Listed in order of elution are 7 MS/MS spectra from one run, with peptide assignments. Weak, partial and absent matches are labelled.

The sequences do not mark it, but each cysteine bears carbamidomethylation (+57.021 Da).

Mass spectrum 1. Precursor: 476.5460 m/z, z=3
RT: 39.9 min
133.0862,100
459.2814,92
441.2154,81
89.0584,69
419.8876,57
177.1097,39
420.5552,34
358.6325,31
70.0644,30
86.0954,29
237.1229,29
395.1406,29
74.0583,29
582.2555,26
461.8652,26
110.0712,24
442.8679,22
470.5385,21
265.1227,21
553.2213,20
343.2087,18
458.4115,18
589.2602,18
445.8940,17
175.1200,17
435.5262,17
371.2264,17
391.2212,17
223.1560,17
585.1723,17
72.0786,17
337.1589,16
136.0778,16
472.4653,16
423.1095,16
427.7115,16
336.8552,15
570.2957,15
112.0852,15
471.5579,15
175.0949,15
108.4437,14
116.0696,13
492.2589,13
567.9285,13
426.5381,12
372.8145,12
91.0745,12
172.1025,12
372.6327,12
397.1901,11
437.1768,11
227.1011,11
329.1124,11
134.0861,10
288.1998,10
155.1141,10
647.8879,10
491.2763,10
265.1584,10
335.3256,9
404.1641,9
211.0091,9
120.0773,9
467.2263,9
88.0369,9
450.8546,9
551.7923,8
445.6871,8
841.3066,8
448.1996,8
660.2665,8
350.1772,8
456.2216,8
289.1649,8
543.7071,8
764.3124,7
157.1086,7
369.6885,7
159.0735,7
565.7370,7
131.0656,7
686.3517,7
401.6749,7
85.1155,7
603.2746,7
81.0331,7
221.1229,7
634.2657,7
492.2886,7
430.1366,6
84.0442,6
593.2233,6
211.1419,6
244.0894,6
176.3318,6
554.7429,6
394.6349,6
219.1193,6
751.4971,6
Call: no confident match
Precursor neutral mass: 1426.616 Da

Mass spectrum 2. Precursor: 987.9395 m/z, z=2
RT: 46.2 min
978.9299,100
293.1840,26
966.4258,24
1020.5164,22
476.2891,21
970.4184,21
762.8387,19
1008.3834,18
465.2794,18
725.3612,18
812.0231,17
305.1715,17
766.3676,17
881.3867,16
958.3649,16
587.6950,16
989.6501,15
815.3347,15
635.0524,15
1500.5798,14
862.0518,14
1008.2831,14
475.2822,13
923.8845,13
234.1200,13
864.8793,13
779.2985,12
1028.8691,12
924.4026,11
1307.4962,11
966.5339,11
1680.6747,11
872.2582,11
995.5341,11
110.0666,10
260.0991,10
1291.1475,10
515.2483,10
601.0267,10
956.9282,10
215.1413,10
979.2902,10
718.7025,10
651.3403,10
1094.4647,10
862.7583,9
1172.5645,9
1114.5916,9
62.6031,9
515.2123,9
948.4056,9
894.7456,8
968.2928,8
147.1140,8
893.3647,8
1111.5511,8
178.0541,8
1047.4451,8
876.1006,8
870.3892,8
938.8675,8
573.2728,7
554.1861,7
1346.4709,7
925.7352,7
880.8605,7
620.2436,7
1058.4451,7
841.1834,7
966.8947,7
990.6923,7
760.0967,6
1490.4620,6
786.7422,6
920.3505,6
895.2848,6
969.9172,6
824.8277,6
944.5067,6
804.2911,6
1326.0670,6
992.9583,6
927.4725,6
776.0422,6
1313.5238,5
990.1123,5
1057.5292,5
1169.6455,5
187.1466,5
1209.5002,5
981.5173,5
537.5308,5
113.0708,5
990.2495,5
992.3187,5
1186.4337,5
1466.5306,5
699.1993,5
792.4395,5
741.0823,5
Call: TLIHGEDDEHSLDGITGK and a calcium ion in place of two protons (+37.947 Da), position not fixed by the fragments
Confidence: low, 40%
Precursor neutral mass: 1973.864 Da
Marked peaks: 978.9299: prec-H2O++ | 465.2794: b4 | 766.3676: b7 | 881.3867: b8 | 815.3347: y15-H2O++ | 1500.5798: b13 | 475.2822: y5 | 779.2985: b14++ | 1307.4962: y12-NH3 | 215.1413: b2 | 651.3403: b6 | 1094.4647: y10 | 948.4056: y9-NH3 | 147.1140: y1 | 880.8605: y16++ | 187.1466: a2 | 1209.5002: y11

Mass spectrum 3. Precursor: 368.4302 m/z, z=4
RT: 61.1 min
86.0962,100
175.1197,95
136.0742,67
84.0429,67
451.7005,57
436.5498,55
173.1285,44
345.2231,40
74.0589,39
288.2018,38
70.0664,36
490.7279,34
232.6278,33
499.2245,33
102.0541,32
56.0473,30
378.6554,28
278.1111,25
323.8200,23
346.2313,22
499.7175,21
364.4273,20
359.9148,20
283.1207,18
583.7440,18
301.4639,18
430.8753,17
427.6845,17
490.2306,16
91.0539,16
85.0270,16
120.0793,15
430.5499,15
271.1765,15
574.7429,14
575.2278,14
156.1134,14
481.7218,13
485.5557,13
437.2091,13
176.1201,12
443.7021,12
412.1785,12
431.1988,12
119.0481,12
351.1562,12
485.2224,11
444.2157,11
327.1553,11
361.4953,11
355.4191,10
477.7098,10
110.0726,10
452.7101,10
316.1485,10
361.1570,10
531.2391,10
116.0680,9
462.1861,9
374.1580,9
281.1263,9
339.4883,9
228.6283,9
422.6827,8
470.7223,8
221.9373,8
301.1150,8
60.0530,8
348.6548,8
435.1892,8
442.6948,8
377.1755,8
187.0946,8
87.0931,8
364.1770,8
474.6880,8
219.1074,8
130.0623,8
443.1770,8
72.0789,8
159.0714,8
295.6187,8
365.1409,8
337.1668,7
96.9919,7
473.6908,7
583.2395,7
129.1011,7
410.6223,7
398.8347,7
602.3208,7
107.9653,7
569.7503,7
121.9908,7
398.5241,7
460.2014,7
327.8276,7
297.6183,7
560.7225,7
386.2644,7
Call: YNLTPEIQEGIR with a calcium ion in place of two protons (+37.947 Da); the site is not settled
Confidence: fairly high, 90%
Precursor neutral mass: 1469.692 Da
Marked peaks: 86.0962: imm(L/I) | 175.1197: y1 | 136.0742: imm(Y) | 84.0429: imm(E-H2O) | 345.2231: y3 | 74.0589: imm(T) | 288.2018: y2 | 70.0664: imm(P) | 102.0541: imm(E) | 278.1111: b2 | 490.2306: y8++ | 271.1765: y2-NH3 | 481.7218: y8-NH3++ | 228.6283: y4-H2O++ | 364.1770: prec-NH3++++ | 602.3208: y5

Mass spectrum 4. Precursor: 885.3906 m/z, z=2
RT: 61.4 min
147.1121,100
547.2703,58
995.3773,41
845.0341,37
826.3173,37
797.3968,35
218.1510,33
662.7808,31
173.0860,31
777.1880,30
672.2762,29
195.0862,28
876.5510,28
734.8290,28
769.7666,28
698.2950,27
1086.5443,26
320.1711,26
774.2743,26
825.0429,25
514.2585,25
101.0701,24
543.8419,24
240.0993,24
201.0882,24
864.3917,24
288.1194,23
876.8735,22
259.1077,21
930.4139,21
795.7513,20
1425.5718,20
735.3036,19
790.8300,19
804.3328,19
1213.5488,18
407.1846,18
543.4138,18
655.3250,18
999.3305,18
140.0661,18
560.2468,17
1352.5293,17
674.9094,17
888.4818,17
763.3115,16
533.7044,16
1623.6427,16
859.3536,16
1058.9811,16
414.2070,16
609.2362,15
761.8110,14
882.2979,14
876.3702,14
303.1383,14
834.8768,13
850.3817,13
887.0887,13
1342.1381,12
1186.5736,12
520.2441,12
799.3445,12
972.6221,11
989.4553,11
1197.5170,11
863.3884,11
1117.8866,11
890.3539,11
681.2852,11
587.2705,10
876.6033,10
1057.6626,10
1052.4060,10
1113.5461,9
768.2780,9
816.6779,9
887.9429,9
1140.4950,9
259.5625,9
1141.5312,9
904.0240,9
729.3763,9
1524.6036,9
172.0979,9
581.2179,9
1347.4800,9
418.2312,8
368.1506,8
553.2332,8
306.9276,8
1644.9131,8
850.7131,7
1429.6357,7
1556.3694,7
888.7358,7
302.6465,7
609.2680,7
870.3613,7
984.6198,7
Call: TAEQEADDIVEEAEAK + a sodium ion in place of a proton (+21.982 Da) (site open)
Confidence: fairly high, 90%
Precursor neutral mass: 1768.767 Da
Marked peaks: 147.1121: y1 | 547.2703: y5 | 995.3773: b9 | 218.1510: y2 | 734.8290: y13++ | 101.0701: imm(Q) | 876.8735: prec-NH3++ | 790.8300: y14-NH3++ | 1352.5293: b12 | 888.4818: y8 | 1623.6427: b15 | 882.2979: b8 | 876.3702: prec-H2O++ | 834.8768: y15++ | 799.3445: y14++ | 1140.4950: y10 | 418.2312: y4

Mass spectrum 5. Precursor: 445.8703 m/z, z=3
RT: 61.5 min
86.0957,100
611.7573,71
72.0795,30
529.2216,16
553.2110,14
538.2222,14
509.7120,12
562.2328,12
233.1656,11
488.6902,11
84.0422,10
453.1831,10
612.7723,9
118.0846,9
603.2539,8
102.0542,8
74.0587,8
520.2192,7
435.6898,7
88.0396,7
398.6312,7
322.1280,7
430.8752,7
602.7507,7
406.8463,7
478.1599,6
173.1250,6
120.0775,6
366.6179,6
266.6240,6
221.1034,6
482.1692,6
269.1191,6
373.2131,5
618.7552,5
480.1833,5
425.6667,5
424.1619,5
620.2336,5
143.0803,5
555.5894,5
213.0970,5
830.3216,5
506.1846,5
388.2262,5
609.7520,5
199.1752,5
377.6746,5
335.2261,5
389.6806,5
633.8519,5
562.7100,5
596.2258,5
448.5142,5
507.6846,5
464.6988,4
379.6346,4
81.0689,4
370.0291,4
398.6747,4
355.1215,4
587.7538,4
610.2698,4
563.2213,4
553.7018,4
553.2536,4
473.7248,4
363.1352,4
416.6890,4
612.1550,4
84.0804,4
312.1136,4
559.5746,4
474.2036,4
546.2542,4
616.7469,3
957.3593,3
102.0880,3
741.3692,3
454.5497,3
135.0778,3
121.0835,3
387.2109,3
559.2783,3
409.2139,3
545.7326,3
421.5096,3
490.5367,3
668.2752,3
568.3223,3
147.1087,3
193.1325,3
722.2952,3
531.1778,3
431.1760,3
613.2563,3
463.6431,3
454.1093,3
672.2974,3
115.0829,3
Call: unknown
Precursor neutral mass: 1334.589 Da

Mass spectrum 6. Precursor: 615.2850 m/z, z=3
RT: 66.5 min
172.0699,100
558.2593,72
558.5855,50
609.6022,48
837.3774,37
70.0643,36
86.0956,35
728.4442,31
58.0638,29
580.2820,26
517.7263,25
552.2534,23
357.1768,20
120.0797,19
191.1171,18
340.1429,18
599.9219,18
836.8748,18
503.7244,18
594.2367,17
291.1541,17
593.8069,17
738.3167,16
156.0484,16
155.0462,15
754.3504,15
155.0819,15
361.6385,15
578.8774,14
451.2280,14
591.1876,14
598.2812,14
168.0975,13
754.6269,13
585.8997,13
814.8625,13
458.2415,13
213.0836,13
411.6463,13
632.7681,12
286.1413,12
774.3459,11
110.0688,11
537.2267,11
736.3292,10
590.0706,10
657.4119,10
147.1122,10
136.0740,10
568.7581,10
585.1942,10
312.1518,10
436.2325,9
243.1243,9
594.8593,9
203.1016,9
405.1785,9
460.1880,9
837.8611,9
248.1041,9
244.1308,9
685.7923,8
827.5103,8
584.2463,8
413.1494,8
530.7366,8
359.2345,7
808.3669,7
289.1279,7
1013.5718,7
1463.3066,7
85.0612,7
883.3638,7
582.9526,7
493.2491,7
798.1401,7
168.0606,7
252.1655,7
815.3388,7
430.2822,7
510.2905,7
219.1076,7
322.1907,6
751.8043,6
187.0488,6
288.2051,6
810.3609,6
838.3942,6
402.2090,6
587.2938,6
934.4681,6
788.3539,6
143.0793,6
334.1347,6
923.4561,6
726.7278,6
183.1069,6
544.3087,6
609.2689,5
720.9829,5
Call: GNPTVEADVLTESGGFGR + a potassium ion in place of a proton (+37.956 Da) (site open)
Confidence: low, 40%
Precursor neutral mass: 1842.833 Da
Marked peaks: 172.0699: b2 | 558.2593: y16+++ | 609.6022: prec-NH3+++ | 70.0643: imm(P) | 86.0956: imm(L/I) | 580.2820: y6 | 120.0797: imm(F) | 836.8748: y16++ | 155.0462: b2-NH3 | 451.2280: b5-H2O | 598.2812: b6 | 436.2325: y4 | 493.2491: y5 | 810.3609: y8 | 788.3539: y15++ | 923.4561: y9 | 609.2689: prec-H2O+++

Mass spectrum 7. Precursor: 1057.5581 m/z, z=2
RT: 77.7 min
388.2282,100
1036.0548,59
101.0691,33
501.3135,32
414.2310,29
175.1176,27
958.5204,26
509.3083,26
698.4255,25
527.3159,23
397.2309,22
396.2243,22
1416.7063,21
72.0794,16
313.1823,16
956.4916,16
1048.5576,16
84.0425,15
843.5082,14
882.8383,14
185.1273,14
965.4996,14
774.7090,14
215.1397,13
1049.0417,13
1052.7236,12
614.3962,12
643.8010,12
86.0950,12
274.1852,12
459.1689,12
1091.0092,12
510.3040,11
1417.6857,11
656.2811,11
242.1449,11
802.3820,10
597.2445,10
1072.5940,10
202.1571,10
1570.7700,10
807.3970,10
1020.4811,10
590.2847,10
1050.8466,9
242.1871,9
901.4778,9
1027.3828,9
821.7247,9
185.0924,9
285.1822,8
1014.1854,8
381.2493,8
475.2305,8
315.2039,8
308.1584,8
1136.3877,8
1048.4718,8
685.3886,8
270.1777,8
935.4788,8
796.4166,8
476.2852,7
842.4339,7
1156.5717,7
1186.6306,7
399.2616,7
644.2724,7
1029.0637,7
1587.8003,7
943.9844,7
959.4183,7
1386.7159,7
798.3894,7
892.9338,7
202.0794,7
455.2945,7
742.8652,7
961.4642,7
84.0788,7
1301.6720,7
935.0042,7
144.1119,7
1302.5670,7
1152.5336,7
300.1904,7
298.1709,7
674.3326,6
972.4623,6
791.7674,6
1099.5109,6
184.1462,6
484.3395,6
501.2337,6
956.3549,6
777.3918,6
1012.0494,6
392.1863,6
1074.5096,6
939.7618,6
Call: AIQTLK[Carbamyl]DDDIDTQLINVR
Confidence: fairly high, 90%
Error: +0.1 ppm; Share of listed intensity explained: 52%; Precursor neutral mass: 2113.102 Da; Residues whose order the peaks leave open: A1-I2, D9-I10, T12-Q13
Marked peaks: 388.2282: y3 | 101.0691: imm(Q) | 501.3135: y4 | 414.2310: b4 | 175.1176: y1 | 958.5204: y8 | 509.3083: b5-H2O | 698.4255: b6 | 527.3159: b5 | 396.2243: b4-H2O | 1416.7063: y12 | 72.0794: imm(V) | 313.1823: b3 | 956.4916: y16-H2O++ | 1048.5576: prec-H2O++ | 84.0425: imm(Q-NH3) | 843.5082: y7 | 185.1273: b2 | 965.4996: y16++ | 215.1397: internal TL | 1049.0417: prec-NH3++ | 614.3962: y5 | 86.0950: imm(L/I) | 274.1852: y2 | 459.1689: internal DDDI | 1570.7700: y13-NH3 | 807.3970: b14++ | 901.4778: y15++ | 796.4166: b7-NH3 | 842.4339: y14-NH3++ | 1156.5717: b10 | 1186.6306: y10 | 1587.8003: y13 | 798.3894: b14-H2O++ | 892.9338: y15-NH3++ | 1301.6720: y11

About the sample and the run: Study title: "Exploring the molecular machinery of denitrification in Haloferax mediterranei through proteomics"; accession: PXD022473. The sample analysed here came from Haloferax mediterranei ATCC 33500. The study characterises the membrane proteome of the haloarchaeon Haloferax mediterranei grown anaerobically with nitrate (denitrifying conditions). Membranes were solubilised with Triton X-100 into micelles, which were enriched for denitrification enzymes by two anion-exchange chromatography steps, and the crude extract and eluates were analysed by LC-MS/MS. Conditions of this sample: strain: R-4 (ATCC 33500); material: membrane fraction (detergent micelles); genotype: wild type; treatment: anaerobic with 50 mM nitrate (denitrifying); time: 6 days anaerobic incubation; medium: 20% salt water with 0.5% yeast extract; extract: Triton X-100 solubilised membrane proteins; method: reversed-phase peptide LC, positive ESI QTOF, Auto MS/MS. The protease used was trypsin. Fragment ions were generated by CID.